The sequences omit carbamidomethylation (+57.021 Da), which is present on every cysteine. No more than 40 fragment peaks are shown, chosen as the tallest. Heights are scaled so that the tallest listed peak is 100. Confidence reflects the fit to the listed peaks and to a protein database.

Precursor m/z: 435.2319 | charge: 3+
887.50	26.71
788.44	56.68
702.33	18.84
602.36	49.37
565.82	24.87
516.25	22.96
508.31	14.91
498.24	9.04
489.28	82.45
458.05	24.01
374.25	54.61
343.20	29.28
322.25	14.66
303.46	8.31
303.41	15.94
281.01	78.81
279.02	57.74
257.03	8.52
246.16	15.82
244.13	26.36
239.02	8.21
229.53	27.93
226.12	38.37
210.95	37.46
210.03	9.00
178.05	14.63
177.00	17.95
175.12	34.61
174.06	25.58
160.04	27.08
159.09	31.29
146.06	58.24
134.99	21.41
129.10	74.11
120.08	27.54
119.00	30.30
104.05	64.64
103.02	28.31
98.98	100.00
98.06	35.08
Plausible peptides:
1. (ac)-MDKVWIDKAR: almost certain, 99%
Calculated monoisotopic mass: 1302.6754 Da
Precursor error: -1.2 ppm
Intensity explained: 46%
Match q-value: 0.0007
Measured neutral mass: 1302.674 Da
Residues whose order the peaks leave open: K3-V4
Annotated peaks: 175.12 y1, 246.16 y2, 374.25 y3, 489.28 y4, 602.36 y5, 788.44 y6, 508.31 y8^2+, 565.82 y9^2+, 174.06 b1, 516.25 b4, 702.33 b5, 498.24 b4-H2O, 146.06 a1, 244.13 int(DK), 343.20 int(DKV), 104.05 Imm-M, 159.09 Imm-W

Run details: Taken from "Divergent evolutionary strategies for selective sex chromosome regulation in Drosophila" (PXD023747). The material is from Drosophila virilis. Conditions of this sample: treatment: FLAG pull-down of MSL2vir-FLAG; extract: anti-FLAG affinity purification, on-bead tryptic digest. Proteins were cut into peptides with trypsin. These are HCD spectra acquired on Q Exactive HF.